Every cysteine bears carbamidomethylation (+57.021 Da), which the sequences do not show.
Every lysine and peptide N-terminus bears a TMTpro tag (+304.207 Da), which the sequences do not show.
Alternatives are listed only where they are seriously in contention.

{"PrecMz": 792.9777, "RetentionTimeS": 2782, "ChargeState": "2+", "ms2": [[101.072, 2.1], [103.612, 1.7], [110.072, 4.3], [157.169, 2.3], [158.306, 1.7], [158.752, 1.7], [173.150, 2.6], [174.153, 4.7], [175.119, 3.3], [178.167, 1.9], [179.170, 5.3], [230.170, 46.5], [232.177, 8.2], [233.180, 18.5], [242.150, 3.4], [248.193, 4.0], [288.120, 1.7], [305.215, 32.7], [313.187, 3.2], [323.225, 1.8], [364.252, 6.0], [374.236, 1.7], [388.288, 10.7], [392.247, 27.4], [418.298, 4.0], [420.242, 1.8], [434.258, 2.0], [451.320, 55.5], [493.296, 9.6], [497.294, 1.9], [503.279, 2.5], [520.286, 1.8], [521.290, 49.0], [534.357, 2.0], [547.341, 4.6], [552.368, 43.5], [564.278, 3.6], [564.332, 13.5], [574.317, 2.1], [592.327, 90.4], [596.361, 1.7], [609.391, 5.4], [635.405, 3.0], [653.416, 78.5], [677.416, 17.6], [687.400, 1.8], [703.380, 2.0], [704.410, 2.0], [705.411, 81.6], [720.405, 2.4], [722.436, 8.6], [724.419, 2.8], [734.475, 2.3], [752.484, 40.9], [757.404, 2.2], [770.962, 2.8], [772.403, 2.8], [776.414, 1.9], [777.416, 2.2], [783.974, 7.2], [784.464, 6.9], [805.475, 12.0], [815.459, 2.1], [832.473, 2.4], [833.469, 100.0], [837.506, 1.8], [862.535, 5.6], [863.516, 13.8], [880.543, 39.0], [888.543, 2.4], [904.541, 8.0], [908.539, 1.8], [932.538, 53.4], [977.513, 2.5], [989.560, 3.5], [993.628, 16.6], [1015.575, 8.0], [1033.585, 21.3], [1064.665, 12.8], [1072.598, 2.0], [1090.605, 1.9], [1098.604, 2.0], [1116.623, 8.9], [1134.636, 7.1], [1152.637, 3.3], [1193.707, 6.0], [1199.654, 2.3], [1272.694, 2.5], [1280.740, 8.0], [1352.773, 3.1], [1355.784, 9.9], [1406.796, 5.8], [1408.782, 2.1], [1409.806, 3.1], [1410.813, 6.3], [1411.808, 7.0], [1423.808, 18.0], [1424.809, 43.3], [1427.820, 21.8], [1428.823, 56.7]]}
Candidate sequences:
1) SEAIQVTTK: confident, 99%
PTMs: only the fixed ones; Chemical formula: C57[13C]14H123N13[15N]4O22; Theoretical neutral mass: 1583.9380 Da; Matched intensity: 70%; Backbone bonds with an ion: 8 of 8; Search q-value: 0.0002; Taxon: Homo sapiens; Precursor neutral mass: 1583.941 Da; Order taken from the database: none
Assigned peaks: b5 833.469, b3 592.327, b4 705.411, y3 653.416, y1 451.320, b6 932.538, b2 521.290, y2 552.368, y4 752.484, y5 880.543, intact tag 305.215, b1 392.247, b7 1033.585, a4 677.416, y6 993.628, y5-NH3 863.516, a3 564.332, y7 1064.665, a5 805.475, a2 493.296, b8-H2O 1116.623, b7-H2O 1015.575, a6 904.541, p-H2O++ 783.974, b8 1134.636, p-NH3++ 784.464, a1 364.252, y8 1193.707, y5-H2O 862.535, IQ internal 242.150, AIQ internal 313.187, y3-H2O 635.405, b2-H2O 503.279, y4-H2O 734.475, imm Q 101.072, b5-H2O 815.459, b3-H2O 574.317, y2-H2O 534.357, b4-H2O 687.400

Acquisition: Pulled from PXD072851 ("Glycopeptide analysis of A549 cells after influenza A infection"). The sample: organism: Homo sapiens; influenza A virus; strain: A549; material: cells; fraction: F13. Digest: trypsin. These are HCD spectra.